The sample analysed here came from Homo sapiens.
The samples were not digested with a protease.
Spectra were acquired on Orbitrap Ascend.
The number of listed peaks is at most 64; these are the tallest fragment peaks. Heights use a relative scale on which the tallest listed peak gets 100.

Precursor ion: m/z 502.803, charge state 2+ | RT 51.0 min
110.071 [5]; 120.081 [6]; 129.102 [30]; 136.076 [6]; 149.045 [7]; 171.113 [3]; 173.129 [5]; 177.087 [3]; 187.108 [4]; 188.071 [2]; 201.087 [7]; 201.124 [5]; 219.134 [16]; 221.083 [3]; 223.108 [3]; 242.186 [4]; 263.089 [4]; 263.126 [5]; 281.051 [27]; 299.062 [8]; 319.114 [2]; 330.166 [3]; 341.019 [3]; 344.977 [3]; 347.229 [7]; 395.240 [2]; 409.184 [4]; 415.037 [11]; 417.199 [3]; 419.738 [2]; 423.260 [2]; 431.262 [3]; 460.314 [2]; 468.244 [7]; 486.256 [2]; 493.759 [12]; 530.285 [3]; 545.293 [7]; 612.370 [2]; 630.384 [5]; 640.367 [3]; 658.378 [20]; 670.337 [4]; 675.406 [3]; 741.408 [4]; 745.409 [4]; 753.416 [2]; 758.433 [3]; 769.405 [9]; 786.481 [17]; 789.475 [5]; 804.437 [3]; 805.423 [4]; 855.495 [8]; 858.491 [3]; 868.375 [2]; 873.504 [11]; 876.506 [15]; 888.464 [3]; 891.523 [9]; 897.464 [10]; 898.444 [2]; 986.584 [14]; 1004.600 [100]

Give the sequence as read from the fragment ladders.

A precursor at m/z 502.803 with charge 2+ means a neutral mass of 1003.591 Da.

Start at 19.018 (water plus a proton) and follow the y series from the C-terminus:
y2 219.134: +200.116 = a gap that fits L/I + S, or T + V (order open)
y3 347.229: +128.095 = K
y4 460.314: +113.085 = L/I
y ion 789.475: +329.161 = unidentified residues
y ion 876.506: +87.031 = S
Remaining mass between the last y ion and MH+: 128.09 = K

From the N-terminus, the b series, with one proton (1.007) as its origin:
b ion 545.293: +544.286 = unidentified residues
b ion 658.378: +113.085 = L/I
b ion 786.481: +128.103 = K
b ion 873.504: +87.023 = S
Going from the last b ion to the whole peptide (MH+ minus water): 113.08 = L/I

Putting the steps together: KS[329.161 Da]LKSL. This is not a full sequence. L is written for L/I.

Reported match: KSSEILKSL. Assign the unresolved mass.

SEI weighs 329.159, for the gap of 329.161.
Its calculated mass is 1003.591 Da, and the precursor gives 1003.591.

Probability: 99%
Ion assignments:
precursor 1004.600
b6 658.378
b7 786.481
y2 219.134
y8 876.506
b8 873.504
b8-H2O 855.495
b5 545.293
y3 347.229
y2-H2O 201.124
a6 630.384
y7 789.475
SSEI internal 417.199
b6-H2O 640.367
y8-H2O 858.491
SEI internal 330.166
y4 460.314
y7^2+ 395.240